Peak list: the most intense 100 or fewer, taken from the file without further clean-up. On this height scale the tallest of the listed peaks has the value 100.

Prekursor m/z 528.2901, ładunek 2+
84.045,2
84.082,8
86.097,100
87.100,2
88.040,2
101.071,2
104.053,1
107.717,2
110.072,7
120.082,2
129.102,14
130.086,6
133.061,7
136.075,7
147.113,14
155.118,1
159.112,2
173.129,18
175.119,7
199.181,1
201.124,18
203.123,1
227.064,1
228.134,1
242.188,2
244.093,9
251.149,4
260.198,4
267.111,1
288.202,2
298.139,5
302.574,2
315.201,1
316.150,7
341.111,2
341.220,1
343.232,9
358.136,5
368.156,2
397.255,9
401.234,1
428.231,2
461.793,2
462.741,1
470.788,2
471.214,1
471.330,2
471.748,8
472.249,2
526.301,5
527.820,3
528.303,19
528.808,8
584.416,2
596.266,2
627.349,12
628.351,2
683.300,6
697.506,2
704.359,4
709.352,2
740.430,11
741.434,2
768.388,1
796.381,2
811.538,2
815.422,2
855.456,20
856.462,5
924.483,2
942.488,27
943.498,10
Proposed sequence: ISDLTEHLK (99%)
Elemental formula: C46H78N12O16; Error: -0.2 ppm; Intensity explained: 72%; Backbone bonds with an ion: 8 of 8; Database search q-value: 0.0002; Precursor neutral mass: 1054.566 Da; Stretches of unproven order: none
Fragment annotation:
| m/z | ion |
|---|---|
| 84.045 | E-H2O immonium |
| 84.082 | K-NH3 immonium |
| 86.097 | L/I immonium |
| 87.100 | L/I immonium M+1 |
| 88.040 | D immonium |
| 110.072 | H immonium |
| 129.102 | y1-H2O |
| 130.086 | y1-NH3 |
| 147.113 | y1 |
| 173.129 | a2 |
| 201.124 | b2 |
| 242.188 | y2-H2O |
| 251.149 | int HL |
| 260.198 | y2 |
| 298.139 | b3-H2O |
| 316.150 | b3 |
| 368.156 | int TEH |
| 397.255 | y3 |
| 428.231 | y7(2+) |
| 462.741 | y8-H2O(2+) |
| 471.748 | y8(2+) |
| 472.249 | y8(2+) M+1 |
| 526.301 | y4 |
| 627.349 | y5 |
| 628.351 | y5 M+1 |
| 740.430 | y6 |
| 741.434 | y6 M+1 |
| 768.388 | a7 |
| 796.381 | b7 |
| 855.456 | y7 |
| 856.462 | y7 M+1 |
| 924.483 | y8-H2O |
| 942.488 | y8 |
| 943.498 | y8 M+1 |
Further peaks fit a co-eluting peptide: DQNLLKPVK, 2+, precursor 527.82. Ions: b2 244.093, y3 343.232, b3 358.136, y4 471.330, y5 584.416, y7 811.538

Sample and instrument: The sample is from Frankia alni. The sample: strain: ACN14a. Digest: trypsin. Instrument: Q Exactive HF.